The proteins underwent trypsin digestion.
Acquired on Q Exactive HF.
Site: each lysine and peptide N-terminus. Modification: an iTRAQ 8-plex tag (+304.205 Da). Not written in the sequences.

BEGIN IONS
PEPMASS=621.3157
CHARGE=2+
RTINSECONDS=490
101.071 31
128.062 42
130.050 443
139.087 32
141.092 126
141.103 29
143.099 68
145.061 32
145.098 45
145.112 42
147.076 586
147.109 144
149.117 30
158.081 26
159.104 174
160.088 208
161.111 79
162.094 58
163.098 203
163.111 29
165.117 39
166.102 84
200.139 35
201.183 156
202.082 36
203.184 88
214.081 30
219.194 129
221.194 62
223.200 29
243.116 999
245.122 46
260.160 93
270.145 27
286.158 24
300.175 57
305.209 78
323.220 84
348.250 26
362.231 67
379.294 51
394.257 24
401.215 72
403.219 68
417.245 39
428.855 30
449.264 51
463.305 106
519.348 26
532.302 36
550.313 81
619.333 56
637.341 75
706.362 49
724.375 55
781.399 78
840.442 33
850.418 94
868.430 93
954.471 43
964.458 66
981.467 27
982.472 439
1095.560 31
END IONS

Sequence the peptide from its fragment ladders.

The precursor appears at m/z 621.3157 with charge 2+; its neutral mass is 1240.617 Da.

b-ion ladder, read starting at the N-terminus, from a single proton (1.007):
b1 362.231: +361.224 = G with the terminal +304.21
b2 449.264: +87.033 = S
b3 550.313: +101.049 = T
b4 637.341: +87.028 = S
b5 724.375: +87.034 = S
b6 781.399: +57.024 = G
b7 868.430: +87.031 = S
b8 982.472: +114.042 = N
b9 1095.560: +113.088 = L/I
From the last b ion to the whole peptide (MH+ - H2O): 128.05 = Q

The peptide that matches is GSTSSGSNIQ, with a calculated mass of 1240.620 Da. The steps do not tell L from I, so the letters chosen there are not shown by the ladders.

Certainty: confident
Annotation:
147.076	y1
260.160	y2
362.231	b1
449.264	b2
550.313	b3
637.341	b4
724.375	b5
781.399	b6
868.430	b7
982.472	b8
1095.560	b9
130.050	y1-NH3
532.302	b3-H2O
619.333	b4-H2O
706.362	b5-H2O
850.418	b7-H2O
964.458	b8-H2O
954.471	a8
101.071	imm Q